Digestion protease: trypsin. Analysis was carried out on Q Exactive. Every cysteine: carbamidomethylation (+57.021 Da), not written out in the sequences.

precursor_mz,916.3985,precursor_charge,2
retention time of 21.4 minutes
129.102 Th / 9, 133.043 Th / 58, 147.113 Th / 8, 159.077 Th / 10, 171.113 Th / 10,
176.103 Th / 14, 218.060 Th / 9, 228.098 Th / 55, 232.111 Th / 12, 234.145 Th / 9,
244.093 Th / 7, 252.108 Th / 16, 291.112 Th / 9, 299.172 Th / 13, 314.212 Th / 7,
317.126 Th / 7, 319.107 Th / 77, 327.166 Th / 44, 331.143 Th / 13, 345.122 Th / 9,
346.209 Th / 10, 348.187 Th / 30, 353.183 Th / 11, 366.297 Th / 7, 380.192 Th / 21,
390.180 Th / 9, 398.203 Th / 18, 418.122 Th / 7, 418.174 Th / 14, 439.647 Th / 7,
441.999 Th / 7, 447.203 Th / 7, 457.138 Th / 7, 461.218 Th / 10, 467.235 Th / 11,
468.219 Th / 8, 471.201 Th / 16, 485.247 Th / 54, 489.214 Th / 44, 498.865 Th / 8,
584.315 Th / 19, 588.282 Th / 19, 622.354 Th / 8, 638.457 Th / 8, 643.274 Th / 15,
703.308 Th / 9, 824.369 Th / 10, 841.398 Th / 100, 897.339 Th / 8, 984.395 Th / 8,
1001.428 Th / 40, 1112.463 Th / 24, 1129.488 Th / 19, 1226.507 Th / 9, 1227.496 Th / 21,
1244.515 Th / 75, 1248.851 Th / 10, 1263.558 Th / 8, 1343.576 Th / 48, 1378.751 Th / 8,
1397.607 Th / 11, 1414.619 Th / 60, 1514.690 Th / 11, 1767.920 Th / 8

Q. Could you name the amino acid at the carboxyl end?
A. Lysine, symbol K.

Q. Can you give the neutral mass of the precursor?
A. M = (m/z − 1.00728) × 2 = 1830.782 Da.

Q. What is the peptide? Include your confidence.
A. TGCVAVDQCPCVHNSK (99%)

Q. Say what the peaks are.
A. 129.102 [y1-H2O+], 133.043 [imm. C(cam)], 147.113 [y1+], 159.077 [b2+], 171.113 [int. VA], 218.060 [int. GC], 234.145 [y2+], 244.093 [int. DQ], 252.108 [int. HN], 291.112 [a3+], 317.126 [int. GCV], 319.107 [b3+], 331.143 [int. CVA], 348.187 [y3+], 390.180 [a4+], 418.122 [int. CPC], 418.174 [b4+], 461.218 [a5+], 467.235 [y4-H2O+], 468.219 [y4-NH3+], 471.201 [b5-H2O+], 485.247 [y4+], 489.214 [b5+], 584.315 [y5+], 588.282 [b6+], 703.308 [b7+], 824.369 [y7-NH3+], 841.398 [y7+], 984.395 [y8-NH3+], 1001.428 [y8+], 1112.463 [y9-NH3+], 1129.488 [y9+], 1226.507 [y10-H2O+], 1227.496 [y10-NH3+], 1244.515 [y10+], 1343.576 [y11+], 1414.619 [y12+]

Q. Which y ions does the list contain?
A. y1, y2, y3, y4, y5, y7, y8, y9, y10, y11 and y12.